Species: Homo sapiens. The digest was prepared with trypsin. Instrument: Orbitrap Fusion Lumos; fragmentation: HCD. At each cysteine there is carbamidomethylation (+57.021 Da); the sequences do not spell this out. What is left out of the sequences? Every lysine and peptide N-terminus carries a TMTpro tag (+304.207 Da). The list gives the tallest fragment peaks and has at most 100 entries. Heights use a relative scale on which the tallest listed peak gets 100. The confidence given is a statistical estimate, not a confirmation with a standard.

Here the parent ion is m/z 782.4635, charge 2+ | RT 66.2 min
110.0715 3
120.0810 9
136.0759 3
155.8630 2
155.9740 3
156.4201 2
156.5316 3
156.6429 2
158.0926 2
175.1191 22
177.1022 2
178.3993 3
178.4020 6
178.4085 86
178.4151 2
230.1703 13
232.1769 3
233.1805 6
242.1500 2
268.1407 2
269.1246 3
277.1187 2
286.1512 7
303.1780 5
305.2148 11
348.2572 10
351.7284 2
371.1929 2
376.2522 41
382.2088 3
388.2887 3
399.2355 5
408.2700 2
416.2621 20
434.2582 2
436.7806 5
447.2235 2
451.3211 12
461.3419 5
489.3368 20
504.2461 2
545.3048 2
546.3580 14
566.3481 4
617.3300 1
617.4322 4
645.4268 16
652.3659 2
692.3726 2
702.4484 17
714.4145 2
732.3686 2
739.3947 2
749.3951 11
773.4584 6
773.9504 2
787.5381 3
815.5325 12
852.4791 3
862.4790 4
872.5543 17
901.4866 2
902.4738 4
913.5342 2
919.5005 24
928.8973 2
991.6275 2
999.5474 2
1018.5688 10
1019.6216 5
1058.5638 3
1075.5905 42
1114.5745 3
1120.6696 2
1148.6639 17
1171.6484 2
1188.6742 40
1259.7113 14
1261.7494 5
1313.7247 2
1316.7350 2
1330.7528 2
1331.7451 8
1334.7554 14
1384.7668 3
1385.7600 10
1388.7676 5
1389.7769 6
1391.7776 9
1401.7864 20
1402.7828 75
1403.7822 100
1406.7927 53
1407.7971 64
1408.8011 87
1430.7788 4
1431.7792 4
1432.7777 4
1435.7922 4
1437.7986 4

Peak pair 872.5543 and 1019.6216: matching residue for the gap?
Observed 147.0673, residue mass 147.0684, matched to phenylalanine (F).

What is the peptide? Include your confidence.
AIGVGLGFELQR
Probability correct: 0.99

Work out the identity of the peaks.
1075.5905 y10
376.2522 b1
1188.6742 y11
919.5005 y8
175.1191 y1
489.3368 b2
416.2621 y3
702.4484 b5
872.5543 b7
1148.6639 b9
645.4268 b4
546.3580 b3
815.5325 b6
749.3951 y6
305.2148 cleaved tag
348.2572 a1
1018.5688 y9
120.0810 imm. F
286.1512 y2-NH3
773.4584 prec-H2O++
1019.6216 b8
461.3419 a2
1261.7494 b10
399.2355 y3-NH3
303.1780 y2
617.4322 a4
862.4790 y7
902.4738 y8-NH3
1058.5638 y10-NH3
787.5381 a6
158.0926 y1-NH3
1120.6696 a9
692.3726 y5
545.3048 y4
991.6275 a8
773.9504 prec-NH3++
1171.6484 y11-NH3
371.1929 int(ELQ)
732.3686 y6-NH3
901.4866 y8-H2O
447.2235 int(LGFE)

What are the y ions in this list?
y1, y2, y3, y4, y5, y6, y7, y8, y9, y10 and y11.

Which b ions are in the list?
b1, b2, b3, b4, b5, b6, b7, b8, b9 and b10.

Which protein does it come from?
L-aminoadipate-semialdehyde dehydrogenase-phosphopantetheinyl transferase (AASDHPPT, Q9NRN7), residues 186 to 197.